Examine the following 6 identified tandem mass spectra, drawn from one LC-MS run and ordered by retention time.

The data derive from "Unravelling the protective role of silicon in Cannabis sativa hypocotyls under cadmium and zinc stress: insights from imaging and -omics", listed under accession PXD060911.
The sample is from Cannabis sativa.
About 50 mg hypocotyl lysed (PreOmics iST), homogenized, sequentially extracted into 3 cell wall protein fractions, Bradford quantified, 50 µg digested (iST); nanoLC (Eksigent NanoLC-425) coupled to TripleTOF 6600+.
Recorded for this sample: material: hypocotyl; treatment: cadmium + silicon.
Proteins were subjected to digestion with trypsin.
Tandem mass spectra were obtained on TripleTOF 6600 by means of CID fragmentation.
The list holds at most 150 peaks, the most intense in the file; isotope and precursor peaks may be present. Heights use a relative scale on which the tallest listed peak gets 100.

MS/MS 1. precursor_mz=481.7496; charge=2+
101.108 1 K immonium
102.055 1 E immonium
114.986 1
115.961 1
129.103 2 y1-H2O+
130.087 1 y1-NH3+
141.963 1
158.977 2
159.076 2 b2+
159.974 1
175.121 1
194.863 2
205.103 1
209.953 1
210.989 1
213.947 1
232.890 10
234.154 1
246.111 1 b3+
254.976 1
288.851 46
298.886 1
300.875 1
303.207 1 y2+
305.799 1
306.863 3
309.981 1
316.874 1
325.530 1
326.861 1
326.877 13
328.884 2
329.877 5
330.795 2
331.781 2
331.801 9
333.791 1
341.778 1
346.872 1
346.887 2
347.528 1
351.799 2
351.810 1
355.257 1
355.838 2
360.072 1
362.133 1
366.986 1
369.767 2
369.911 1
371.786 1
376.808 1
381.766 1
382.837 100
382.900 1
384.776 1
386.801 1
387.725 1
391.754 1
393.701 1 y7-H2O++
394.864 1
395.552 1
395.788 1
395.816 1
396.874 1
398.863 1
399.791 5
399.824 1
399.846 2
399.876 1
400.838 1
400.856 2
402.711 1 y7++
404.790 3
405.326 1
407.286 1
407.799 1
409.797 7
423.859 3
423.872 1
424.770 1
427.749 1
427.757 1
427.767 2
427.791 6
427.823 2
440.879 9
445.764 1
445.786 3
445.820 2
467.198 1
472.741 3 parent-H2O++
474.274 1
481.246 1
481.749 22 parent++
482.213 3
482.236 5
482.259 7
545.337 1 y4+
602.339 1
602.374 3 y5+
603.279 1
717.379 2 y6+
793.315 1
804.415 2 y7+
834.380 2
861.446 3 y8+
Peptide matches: {"TGSDGEIRK": "90%"}
Observed mass: 961.485 Da

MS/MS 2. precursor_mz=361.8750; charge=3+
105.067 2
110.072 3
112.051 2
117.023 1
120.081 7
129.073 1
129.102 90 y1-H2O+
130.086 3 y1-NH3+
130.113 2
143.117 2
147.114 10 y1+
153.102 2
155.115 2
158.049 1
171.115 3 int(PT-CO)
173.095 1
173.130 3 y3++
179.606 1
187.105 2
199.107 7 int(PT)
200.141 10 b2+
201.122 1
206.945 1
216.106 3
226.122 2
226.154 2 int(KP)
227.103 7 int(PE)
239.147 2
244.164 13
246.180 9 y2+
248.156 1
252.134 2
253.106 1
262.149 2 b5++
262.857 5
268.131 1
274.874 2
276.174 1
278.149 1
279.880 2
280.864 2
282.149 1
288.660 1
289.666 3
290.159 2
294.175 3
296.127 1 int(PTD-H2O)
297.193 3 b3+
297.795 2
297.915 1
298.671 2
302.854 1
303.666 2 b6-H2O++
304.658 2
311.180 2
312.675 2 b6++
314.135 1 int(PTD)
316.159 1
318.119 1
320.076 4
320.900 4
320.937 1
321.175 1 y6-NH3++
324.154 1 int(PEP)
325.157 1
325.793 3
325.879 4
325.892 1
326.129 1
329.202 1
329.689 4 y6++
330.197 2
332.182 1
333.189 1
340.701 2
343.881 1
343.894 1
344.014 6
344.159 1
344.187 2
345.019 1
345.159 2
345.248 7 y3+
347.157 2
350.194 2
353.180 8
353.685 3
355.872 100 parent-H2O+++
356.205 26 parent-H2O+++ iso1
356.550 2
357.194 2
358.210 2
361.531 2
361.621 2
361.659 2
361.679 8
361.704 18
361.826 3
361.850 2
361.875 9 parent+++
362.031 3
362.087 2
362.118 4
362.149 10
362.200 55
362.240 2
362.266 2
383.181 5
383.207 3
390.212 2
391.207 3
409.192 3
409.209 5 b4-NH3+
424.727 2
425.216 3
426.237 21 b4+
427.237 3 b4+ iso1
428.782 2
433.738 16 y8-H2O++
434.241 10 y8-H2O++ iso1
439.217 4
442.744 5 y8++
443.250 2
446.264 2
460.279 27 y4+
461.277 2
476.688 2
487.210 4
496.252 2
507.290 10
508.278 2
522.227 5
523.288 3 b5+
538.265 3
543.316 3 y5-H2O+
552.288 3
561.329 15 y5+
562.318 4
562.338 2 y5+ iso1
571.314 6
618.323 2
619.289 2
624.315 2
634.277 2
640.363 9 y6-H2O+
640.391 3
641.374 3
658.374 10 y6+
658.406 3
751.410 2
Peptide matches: {"AKPEPTDVVK": "99%"}
Observed mass: 1082.603 Da

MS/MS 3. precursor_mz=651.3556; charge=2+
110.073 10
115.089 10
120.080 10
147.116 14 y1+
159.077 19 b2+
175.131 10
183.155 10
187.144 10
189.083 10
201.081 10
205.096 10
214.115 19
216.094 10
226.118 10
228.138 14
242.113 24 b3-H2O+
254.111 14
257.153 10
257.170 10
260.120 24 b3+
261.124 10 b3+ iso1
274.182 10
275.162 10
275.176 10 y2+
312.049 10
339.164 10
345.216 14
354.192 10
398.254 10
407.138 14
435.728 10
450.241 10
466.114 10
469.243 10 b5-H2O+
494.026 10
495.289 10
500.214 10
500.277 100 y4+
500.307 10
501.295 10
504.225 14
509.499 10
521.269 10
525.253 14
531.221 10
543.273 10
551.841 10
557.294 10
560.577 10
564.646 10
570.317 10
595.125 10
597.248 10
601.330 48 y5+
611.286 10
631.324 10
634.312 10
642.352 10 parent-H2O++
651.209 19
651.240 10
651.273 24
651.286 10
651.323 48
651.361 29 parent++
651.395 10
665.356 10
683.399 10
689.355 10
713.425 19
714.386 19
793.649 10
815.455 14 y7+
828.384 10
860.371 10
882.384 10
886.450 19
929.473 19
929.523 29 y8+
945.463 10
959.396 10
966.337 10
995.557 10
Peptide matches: {"TGTLNTLTPQQK": "99%"}
Observed mass: 1300.697 Da

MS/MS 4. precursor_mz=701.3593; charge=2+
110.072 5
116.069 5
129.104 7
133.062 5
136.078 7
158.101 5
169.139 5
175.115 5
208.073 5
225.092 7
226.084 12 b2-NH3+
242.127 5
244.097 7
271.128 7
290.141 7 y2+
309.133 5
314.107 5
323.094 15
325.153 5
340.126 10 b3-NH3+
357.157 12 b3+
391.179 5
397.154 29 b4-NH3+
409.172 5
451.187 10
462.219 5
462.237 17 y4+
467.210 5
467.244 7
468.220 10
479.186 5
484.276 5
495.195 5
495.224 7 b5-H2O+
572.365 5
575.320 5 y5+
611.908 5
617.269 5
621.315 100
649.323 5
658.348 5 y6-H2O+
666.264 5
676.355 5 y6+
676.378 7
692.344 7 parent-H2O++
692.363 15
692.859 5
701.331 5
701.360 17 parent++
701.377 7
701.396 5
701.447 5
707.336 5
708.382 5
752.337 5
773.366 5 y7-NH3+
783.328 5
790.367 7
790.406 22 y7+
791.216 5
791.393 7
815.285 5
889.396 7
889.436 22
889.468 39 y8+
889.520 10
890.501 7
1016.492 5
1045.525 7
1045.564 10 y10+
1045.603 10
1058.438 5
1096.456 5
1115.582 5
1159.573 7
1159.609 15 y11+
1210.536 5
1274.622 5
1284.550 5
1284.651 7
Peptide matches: {"QNNGVVNTLATDR": "99%"}
Protein: FAS1 domain-containing protein (LOC115700491, A0AB40EB65)
Protein's organism: Cannabis sativa
Observed mass: 1400.704 Da

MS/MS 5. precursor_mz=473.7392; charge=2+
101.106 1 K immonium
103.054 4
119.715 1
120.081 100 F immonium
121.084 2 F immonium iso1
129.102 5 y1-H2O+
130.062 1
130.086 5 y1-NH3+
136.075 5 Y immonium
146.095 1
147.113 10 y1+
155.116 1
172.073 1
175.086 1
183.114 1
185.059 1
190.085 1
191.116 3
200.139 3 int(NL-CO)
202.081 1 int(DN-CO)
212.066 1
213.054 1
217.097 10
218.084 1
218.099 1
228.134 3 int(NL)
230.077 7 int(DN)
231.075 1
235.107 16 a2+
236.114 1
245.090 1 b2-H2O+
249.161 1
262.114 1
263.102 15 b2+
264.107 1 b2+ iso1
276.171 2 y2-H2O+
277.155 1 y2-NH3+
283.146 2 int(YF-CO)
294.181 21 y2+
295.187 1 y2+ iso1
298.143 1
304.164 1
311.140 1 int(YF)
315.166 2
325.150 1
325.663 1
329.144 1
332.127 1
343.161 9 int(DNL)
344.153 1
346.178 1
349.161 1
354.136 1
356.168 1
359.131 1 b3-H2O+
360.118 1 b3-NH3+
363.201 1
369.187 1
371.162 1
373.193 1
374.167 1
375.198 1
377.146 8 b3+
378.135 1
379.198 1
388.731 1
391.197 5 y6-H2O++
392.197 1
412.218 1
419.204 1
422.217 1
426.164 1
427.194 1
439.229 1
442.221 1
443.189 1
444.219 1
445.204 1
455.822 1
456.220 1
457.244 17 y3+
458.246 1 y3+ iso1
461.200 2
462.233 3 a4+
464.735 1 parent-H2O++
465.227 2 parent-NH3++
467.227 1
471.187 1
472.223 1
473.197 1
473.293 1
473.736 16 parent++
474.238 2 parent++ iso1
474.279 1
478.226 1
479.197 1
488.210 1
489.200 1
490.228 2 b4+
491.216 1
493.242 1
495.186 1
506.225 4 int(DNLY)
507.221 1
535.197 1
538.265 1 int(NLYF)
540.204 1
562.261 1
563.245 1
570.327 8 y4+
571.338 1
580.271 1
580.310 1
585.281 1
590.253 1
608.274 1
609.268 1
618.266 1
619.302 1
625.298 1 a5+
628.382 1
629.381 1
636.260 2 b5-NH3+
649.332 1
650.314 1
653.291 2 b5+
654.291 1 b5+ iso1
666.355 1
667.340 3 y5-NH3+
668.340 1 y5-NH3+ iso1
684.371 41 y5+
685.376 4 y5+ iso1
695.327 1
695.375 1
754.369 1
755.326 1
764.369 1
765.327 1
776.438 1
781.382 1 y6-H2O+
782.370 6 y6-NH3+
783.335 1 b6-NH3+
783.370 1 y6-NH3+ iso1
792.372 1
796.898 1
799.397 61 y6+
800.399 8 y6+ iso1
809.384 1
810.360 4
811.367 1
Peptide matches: {"FDNLYFK": "90%", "FDNIYFK": "5%"}
Observed mass: 945.464 Da

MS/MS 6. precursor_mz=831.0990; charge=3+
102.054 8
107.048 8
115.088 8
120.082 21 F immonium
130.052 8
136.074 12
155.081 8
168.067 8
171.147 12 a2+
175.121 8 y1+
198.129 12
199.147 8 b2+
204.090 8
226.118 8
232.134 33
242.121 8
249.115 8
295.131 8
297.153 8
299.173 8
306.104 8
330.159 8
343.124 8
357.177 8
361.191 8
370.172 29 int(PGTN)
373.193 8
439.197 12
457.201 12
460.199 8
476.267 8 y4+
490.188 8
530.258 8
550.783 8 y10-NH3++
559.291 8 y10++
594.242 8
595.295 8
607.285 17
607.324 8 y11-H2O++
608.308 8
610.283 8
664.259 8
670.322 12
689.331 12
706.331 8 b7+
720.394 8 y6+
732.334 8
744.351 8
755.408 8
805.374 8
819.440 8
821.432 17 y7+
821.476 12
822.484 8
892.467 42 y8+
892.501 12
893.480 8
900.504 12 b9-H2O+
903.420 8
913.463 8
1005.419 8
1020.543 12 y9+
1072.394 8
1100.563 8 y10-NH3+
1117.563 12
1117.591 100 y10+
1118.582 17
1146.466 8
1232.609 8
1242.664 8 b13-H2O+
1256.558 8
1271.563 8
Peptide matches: {"VVDGSTFVISPGTNPQATLMMIGR": "90%"}
Observed mass: 2490.275 Da